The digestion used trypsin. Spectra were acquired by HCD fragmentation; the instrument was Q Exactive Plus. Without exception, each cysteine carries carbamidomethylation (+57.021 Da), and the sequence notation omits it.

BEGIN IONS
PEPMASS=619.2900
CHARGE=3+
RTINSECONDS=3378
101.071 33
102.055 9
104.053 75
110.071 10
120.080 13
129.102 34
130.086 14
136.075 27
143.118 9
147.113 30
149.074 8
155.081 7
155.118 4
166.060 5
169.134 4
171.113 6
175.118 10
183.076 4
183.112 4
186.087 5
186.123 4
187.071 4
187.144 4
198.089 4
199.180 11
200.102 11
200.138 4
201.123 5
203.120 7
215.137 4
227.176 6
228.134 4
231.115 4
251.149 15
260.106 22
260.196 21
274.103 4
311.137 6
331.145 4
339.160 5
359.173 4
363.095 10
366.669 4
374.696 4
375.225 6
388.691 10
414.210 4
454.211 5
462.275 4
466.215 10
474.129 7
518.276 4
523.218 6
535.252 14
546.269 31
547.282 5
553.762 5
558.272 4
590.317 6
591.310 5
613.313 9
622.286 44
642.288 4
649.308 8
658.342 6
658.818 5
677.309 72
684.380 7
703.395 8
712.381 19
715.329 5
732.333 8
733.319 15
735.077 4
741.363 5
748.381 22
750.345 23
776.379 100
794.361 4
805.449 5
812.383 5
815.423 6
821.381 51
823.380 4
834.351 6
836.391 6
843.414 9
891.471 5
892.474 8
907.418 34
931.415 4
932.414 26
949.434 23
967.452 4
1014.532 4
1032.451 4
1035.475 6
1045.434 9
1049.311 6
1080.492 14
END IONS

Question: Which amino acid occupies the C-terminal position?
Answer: Lysine, K.

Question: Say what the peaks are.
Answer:
  147.113 y1
  260.196 y2
  375.225 y3
  535.252 y4
  622.286 y5
  750.345 y6
  821.381 y7
  949.434 y8
  1080.492 y9
  546.269 b4
  677.309 b5
  339.160 b5++
  776.379 b6
  388.691 b6++
  907.418 b7
  454.211 b7++
  1035.475 b8
  553.762 b9++
  129.102 y1-H2O
  130.086 y1-NH3
  732.333 y6-H2O
  733.319 y6-NH3
  366.669 y6-H2O++
  932.414 y8-NH3
  466.215 y8-H2O++
  613.313 b5-CH4SO
  712.381 b6-CH4SO
  843.414 b7-CH4SO
  518.276 a4
  748.381 a6
  200.102 QA internal
  203.120 MV-CO internal
  231.115 MV internal
  260.106 MQ internal
  331.145 MQA internal
  359.173 VMQ internal
  363.095 SCD internal
  101.071 Imm-Q
  102.055 Imm-E
  104.053 Imm-M

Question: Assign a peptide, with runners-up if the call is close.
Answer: M[+15.9949]REIMVMQAQSCDLK, probability 98%
Another precursor seems to contribute: LHYSM[+15.9949]ADQSTLENSIK (3+), giving b2 251.149, b3 414.210, y5 590.317, y6 703.395, y8 891.471